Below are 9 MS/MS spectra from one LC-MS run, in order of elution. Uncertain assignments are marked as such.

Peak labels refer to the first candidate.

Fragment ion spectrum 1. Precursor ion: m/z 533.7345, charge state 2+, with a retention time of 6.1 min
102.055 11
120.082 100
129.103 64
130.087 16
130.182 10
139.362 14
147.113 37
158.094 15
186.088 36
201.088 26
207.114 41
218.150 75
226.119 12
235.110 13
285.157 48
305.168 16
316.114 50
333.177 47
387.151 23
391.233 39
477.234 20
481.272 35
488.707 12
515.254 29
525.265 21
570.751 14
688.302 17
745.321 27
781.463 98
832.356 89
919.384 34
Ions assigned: none
Assignment: no peptide assigned

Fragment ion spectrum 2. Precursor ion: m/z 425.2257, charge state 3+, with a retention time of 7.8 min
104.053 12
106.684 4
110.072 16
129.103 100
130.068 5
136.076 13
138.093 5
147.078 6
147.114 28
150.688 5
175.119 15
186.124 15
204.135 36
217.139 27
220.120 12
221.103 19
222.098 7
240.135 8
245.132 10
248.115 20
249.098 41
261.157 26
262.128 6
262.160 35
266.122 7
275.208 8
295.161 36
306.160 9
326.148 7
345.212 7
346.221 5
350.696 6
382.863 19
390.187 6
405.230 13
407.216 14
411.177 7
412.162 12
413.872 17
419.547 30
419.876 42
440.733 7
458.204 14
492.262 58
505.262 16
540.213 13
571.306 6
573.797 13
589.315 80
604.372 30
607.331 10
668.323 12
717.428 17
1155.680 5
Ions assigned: none
Assignment: unassigned

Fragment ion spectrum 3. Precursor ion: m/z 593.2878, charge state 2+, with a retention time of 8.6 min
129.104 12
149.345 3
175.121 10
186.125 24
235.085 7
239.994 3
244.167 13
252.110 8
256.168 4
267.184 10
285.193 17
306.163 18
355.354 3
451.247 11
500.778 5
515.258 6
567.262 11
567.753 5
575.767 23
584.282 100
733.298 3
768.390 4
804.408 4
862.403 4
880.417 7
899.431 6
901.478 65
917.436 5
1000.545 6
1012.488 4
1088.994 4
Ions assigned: none
Assignment: unidentified

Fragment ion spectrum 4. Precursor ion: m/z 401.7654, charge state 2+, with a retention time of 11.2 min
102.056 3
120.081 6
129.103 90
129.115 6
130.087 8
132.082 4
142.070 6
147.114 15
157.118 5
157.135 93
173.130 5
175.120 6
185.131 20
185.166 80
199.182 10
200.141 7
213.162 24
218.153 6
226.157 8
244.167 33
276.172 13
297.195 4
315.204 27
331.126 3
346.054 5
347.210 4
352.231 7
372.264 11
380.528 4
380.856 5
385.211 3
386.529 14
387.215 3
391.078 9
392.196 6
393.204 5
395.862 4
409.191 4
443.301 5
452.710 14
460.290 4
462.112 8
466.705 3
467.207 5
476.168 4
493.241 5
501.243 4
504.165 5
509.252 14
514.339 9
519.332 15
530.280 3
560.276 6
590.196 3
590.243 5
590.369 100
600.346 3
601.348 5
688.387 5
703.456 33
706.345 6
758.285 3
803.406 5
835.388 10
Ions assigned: 120.081 is F immonium | 129.103 is y1-H2O | 130.087 is y1-NH3 | 147.114 is y1 | 185.166 is a2 | 213.162 is b2 | 226.157 is y2-H2O | 244.167 is y2 | 347.210 is int(AFK) | 352.231 is y6^2 | 372.264 is y3 | 519.332 is y4 | 590.369 is y5 | 703.456 is y6
Assignment: VLAFKPK
Est. probability: 0.98
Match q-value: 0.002

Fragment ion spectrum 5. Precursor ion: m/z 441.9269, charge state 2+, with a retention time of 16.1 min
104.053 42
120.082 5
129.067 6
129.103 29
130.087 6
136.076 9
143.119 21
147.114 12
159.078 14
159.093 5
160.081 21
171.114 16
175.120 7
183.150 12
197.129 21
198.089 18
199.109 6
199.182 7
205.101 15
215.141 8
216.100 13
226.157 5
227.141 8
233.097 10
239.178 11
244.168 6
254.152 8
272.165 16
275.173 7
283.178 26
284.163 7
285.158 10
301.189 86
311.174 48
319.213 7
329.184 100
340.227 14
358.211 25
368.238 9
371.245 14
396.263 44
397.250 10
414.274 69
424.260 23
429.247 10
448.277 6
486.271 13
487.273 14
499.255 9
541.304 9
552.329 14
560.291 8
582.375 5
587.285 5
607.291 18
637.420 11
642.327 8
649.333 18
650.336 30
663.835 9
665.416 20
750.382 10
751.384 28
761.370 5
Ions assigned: none
Assignment: no peptide assigned

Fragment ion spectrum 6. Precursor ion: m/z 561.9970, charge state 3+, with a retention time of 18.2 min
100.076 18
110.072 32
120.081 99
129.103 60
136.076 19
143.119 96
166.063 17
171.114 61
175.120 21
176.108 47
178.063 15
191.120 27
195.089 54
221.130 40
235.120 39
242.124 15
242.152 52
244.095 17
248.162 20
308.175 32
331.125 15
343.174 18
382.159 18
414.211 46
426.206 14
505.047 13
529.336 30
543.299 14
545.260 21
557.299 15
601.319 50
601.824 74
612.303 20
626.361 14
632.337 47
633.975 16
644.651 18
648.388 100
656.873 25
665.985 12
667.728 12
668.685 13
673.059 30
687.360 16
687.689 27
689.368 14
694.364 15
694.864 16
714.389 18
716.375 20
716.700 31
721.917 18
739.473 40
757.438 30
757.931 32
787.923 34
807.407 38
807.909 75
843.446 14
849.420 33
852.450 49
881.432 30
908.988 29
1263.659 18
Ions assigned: 110.072 is H immonium | 120.081 is F immonium | 129.103 is y1-H2O | 143.119 is a2 | 171.114 is b2 | 242.152 is b3 | 248.162 is y2 | 529.336 is y5 | 543.299 is b6 | 557.299 is int(PGKHH) | 648.388 is y12^2 | 721.917 is y13^2 | 739.473 is y7 | 757.438 is y14^2
Assignment: GIAFPGKHHPLPALTK
Est. probability: 0.90
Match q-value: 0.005

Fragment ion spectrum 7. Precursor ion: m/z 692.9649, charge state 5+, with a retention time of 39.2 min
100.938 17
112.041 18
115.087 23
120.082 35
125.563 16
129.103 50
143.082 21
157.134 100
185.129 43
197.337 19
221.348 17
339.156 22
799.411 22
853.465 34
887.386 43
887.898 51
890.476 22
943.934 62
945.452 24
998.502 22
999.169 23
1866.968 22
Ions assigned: none
Assignment: unknown

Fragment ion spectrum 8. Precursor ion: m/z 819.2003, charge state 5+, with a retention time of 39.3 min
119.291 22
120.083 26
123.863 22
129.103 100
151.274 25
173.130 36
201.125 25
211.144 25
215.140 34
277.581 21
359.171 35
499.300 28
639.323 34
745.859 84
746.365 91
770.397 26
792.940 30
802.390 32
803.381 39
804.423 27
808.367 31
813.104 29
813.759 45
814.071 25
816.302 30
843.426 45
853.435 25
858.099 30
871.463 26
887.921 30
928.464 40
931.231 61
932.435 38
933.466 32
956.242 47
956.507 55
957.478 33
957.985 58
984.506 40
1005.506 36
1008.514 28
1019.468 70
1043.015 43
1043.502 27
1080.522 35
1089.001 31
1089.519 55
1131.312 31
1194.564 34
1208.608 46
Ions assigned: none
Assignment: unidentified

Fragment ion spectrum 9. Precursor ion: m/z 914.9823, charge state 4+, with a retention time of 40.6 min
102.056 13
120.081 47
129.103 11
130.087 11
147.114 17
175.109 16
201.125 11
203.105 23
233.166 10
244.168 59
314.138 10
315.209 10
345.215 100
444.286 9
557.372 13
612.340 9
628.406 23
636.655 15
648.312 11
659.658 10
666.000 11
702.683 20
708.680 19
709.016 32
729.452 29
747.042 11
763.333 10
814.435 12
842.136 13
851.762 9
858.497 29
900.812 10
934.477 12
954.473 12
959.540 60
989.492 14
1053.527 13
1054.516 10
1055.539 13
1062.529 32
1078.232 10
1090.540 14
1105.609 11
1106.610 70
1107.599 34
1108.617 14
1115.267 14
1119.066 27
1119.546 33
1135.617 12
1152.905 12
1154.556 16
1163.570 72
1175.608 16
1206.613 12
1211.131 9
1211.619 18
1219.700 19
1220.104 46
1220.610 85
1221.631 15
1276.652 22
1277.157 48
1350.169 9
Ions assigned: none
Assignment: no peptide assigned
A peptide near this m/z would explain some peaks: TTPEGSIKPFEGKPEPGDLESELLFTETALVTPK [z=4] - 147.114 is y1 | 203.105 is b2 | 244.168 is y2 | 345.215 is y3 | 628.406 is y6 | 729.452 is y7 | 814.435 is b8 | 858.497 is y8 | 959.540 is y9 | 1106.610 is y10 | 1219.700 is y11

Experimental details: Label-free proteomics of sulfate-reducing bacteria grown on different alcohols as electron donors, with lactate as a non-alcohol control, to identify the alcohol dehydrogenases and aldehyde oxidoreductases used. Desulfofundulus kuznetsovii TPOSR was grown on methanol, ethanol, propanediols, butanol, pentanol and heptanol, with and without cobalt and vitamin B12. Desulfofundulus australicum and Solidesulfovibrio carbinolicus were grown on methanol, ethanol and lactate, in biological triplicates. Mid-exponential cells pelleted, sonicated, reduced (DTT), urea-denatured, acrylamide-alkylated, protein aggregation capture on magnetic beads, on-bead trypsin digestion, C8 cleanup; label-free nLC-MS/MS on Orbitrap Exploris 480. Sample conditions: material: cells; genotype: wild type; treatment: electron donor: ethanol; dose: 20 mM; medium: sulfate basal medium with cobalt and vitamin B12; time: mid-exponential phase. Peptides were produced with trypsin as the protease. Data were collected with HCD fragmentation on Orbitrap Exploris 480.